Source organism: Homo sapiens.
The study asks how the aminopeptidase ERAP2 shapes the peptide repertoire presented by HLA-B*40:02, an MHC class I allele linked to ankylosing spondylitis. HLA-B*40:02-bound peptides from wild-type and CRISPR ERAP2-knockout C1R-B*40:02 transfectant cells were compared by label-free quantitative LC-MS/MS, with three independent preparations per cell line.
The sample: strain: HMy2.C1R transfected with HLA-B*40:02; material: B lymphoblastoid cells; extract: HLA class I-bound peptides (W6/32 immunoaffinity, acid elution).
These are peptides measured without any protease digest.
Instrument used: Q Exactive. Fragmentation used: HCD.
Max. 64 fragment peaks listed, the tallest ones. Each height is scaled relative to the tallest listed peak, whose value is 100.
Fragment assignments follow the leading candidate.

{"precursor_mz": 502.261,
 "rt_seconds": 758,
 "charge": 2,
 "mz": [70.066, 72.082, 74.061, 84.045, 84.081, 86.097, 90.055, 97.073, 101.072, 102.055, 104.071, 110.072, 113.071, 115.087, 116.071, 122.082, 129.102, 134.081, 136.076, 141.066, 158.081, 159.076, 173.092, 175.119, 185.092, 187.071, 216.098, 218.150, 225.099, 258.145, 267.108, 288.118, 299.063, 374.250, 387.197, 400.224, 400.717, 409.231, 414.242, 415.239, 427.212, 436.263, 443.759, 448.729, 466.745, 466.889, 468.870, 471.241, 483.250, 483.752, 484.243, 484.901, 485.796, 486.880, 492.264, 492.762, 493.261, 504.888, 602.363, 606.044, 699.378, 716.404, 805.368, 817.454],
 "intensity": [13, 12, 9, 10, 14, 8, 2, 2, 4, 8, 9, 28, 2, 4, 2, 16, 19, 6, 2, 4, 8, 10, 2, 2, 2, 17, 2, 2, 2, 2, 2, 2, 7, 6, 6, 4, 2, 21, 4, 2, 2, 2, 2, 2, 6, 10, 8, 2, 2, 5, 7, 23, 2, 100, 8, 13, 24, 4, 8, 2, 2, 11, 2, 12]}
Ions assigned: 90.055 y1, 218.150 y2, 374.250 y3, 602.363 y5, 716.404 y6, 817.454 y7, 409.231 y7(2+), 187.071 b2, 288.118 b3, 699.378 y6-NH3, 400.224 y7-H2O(2+), 400.717 y7-NH3(2+), 448.729 b8-H2O(2+), 159.076 a2, 493.261 precursor-H2O(2+), 72.082 imm V, 74.061 imm T, 84.045 imm E-H2O, 84.081 imm K-NH3, 102.055 imm E
Best match: GETNVERKA (99%)
Chemical formula: C40H70N14O16 | Cleavages seen: 6 of 8 | From protein: Zinc finger CCHC domain-containing protein 10 (ZCCHC10, Q8TBK6) | Protein positions: 92-100 | Species: Homo sapiens | Order taken from the database: G1-E2, V5-E6